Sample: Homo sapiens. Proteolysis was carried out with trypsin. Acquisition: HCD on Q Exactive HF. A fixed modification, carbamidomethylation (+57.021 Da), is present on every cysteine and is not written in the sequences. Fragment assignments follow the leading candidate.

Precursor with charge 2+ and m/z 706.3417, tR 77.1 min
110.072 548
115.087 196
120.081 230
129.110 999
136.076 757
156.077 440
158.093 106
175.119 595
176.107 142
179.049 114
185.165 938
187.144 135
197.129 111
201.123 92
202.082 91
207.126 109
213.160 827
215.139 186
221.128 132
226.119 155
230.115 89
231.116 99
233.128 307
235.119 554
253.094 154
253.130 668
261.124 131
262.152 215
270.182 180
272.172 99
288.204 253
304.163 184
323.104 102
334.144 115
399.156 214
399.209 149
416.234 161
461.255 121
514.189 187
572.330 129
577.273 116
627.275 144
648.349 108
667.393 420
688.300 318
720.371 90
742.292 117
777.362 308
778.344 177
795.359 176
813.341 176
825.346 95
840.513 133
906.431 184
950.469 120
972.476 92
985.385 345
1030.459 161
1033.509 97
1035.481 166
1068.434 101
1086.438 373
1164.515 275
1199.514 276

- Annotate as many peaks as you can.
  a(2) 185.165 | b(2) 213.160 | H immonium 110.072 | y(10) 1086.438 | y(9) 985.385 | y(11) 1199.514 | y(3) 399.156 | y(4) 514.189 | y(7) 813.341 | y(5) 627.275 | y(6) 742.292 | y(10)-18 1068.434

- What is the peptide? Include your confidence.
  IVITGDADIDHDQ
ID confidence: 0.99

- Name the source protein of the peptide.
  Band 4.1-like protein 3 (EPB41L3, Q9Y2J2), residues 1039 to 1051; the same sequence is also encoded elsewhere (other genes: 1).

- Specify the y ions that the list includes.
  y3, y4, y5, y6, y7, y9, y10 and y11.

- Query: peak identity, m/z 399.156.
  Identity of m/z 399.156: y(3) - the last 3 residues (HDQ), charge 1+.

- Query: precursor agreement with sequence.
  The deviation from the calculated m/z of 706.3386 is +4.4 ppm.